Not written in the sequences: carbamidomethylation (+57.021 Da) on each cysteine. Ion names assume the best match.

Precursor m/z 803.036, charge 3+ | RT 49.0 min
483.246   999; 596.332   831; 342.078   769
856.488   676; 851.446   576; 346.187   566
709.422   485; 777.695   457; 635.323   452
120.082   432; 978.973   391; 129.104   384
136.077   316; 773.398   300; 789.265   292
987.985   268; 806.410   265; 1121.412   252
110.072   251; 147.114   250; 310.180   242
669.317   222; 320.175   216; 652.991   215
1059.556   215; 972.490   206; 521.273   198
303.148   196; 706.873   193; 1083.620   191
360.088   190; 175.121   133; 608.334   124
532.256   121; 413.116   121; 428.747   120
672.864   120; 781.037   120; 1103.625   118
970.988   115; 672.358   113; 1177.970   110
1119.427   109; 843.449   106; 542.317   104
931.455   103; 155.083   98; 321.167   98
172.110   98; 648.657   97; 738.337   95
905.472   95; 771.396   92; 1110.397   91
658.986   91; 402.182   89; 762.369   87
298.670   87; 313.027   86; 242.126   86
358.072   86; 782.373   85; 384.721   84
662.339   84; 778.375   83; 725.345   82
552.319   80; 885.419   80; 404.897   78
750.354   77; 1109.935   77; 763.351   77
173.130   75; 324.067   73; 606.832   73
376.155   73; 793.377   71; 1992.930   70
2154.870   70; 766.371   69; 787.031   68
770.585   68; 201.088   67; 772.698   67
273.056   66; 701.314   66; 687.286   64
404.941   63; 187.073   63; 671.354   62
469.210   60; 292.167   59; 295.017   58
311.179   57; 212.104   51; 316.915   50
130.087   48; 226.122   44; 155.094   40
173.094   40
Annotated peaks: 110.072 (imm. H), 120.082 (imm. F), 129.104 (a1), 136.077 (imm. Y), 175.121 (y1), 242.126 (y4++), 292.167 (a2), 298.670 (y5++), 346.187 (y3), 428.747 (y7++), 483.246 (y4), 542.317 (y10++), 596.332 (y5), 606.832 (y11++), 671.354 (y12++), 706.873 (y13++), 709.422 (y6), 771.396 (y14++), 856.488 (y7), 1083.620 (y10)
Proposed peptide: [+43.0058]-IYGSNCQEAEEGGIFILHGNR (very likely, 90%)
PTMs: carbamylation on the N-terminus | Calculated mass: 2406.1023 Da | Bond coverage: 11 of 20 | Species: Homo sapiens | Neutral mass: 2406.086 Da

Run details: Species sampled: Homo sapiens. Fragmentation mode: HCD.